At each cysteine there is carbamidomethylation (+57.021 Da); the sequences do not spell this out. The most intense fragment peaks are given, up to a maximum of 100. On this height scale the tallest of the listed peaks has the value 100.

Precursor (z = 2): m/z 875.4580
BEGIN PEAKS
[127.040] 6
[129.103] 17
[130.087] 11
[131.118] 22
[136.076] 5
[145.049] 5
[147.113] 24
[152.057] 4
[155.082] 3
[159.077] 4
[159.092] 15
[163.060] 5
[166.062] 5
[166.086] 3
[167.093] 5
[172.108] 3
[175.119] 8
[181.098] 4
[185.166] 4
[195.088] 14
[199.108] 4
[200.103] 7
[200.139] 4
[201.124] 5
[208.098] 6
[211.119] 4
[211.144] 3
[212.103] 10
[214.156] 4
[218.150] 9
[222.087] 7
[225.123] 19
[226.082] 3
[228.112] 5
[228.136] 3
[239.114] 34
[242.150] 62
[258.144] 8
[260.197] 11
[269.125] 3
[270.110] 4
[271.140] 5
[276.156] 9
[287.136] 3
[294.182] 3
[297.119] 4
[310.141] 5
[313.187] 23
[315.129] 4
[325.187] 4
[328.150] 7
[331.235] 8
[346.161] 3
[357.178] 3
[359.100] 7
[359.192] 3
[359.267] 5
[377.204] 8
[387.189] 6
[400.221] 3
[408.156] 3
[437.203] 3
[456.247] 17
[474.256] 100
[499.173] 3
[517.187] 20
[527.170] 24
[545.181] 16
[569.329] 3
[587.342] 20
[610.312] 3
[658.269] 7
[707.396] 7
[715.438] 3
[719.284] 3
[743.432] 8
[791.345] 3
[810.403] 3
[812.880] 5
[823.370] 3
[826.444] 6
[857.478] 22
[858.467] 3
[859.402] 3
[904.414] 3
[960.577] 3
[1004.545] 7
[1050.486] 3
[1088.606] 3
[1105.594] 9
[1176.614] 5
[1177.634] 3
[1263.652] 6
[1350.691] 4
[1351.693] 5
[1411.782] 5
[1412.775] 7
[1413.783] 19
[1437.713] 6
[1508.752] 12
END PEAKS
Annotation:
474.256,y4
242.150,b2
147.113,y1
313.187,b3
857.478,y8
587.342,y5
225.123,b2-NH3
456.247,y4-H2O
129.103,y1-H2O
1508.752,y15
130.087,y1-NH3
1105.594,y10
276.156,y2
377.204,y3
743.432,y7
258.144,y2-H2O
200.103,internal QA
328.150,internal PTE
1004.545,y9
1263.652,y12
1437.713,y14
1176.614,y11
310.141,internal PTE-H2O
1351.693,y13 iso1
271.140,internal NGV
181.098,internal PT-H2O
1350.691,y13
199.108,internal PT
159.077,internal AS
214.156,a2
400.221,b4
569.329,y5-H2O
287.136,internal QAS
269.125,internal QAS-H2O
810.403,y16-NH3++
211.144,internal IP
172.108,internal QA-CO
359.192,y3-H2O
ID: IQASSSATFNGVIPTEK (prob. 0.99)
Modifications: none
Chemical formula: C76H124N20O27
Calculated monoisotopic mass: 1748.8945 Da
Mass error: +4.0 ppm
Intensity explained: 53%
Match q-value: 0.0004
Protein match: Large ribosomal subunit protein mL62 (mrpl-58, Q95QC2)
Specificity: one end was not made by the enzyme
Order not fixed by the main ion series: I1-Q2, G11-V12

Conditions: Organisms in this study: Caenorhabditis elegans and Homo sapiens. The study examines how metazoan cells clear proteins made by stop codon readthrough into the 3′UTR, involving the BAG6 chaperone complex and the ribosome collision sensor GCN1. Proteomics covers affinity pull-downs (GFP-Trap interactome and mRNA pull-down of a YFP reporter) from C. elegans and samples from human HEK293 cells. Cleaved with trypsin. The spectra come from Q Exactive HF, and fragmentation was by HCD.